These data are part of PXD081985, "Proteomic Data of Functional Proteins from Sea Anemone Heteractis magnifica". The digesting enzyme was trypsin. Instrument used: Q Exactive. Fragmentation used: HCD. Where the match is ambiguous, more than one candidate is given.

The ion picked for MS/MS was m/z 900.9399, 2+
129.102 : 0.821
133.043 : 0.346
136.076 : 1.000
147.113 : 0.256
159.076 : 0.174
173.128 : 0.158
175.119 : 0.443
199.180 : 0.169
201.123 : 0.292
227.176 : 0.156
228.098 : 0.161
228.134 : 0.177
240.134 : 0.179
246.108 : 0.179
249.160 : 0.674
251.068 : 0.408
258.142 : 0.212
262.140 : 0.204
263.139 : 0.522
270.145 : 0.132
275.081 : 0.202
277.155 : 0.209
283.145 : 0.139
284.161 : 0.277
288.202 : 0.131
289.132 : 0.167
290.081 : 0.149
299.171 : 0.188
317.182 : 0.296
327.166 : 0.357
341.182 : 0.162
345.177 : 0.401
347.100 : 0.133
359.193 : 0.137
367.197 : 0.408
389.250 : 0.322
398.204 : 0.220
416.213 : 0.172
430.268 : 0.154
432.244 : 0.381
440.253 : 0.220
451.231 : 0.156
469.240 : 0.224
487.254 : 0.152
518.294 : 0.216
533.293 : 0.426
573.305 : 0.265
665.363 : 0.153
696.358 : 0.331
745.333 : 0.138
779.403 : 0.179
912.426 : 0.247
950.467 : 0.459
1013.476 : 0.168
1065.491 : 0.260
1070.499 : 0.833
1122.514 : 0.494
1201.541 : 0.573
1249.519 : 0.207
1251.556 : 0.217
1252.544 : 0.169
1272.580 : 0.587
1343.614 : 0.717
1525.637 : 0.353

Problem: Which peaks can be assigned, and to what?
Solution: 147.113 -> y1 +K | 262.140 -> y2 +D | 432.244 -> y4 +GL | 533.293 -> y5 +T | 696.358 -> y6 +Y | 912.426 -> y8 +SE | 1013.476 -> y9 +T | 1070.499 -> y10 +G | 1201.541 -> y11 +M | 1272.580 -> y12 +A | 1343.614 -> y13 +A | 201.123 -> b2 +IS | 359.193 -> b4 +TG | 129.102 -> y1-H2O | 284.161 -> b3-H2O | 341.182 -> b4-H2O | 440.253 -> b5-H2O | 173.128 -> a2 | 228.098 -> internal-STG-H2O | 228.134 -> internal-GVA | 240.134 -> internal-TGV-H2O | 246.108 -> internal-STG | 258.142 -> internal-TGV | 299.171 -> internal-GVAA | 345.177 -> internal-STGV | 136.076 -> Imm-Y

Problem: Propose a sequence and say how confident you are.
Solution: ISTGVAAMGTSEYTGLDK
Assignment confidence: very high, 99%

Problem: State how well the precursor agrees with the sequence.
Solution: Referenced to the computed m/z of 900.9378, the error is +2.3 ppm.

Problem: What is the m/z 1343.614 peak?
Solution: For m/z 1343.614, the assignment is y13: the last 13 residues (AAMGTSEYTGLDK), charge 1+.

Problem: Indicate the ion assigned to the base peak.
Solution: The peak at m/z 136.076 is the ion Imm-Y, which here means the immonium ion of tyrosine.

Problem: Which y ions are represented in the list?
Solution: y1, y2, y4, y5, y6, y8, y9, y10, y11, y12 and y13.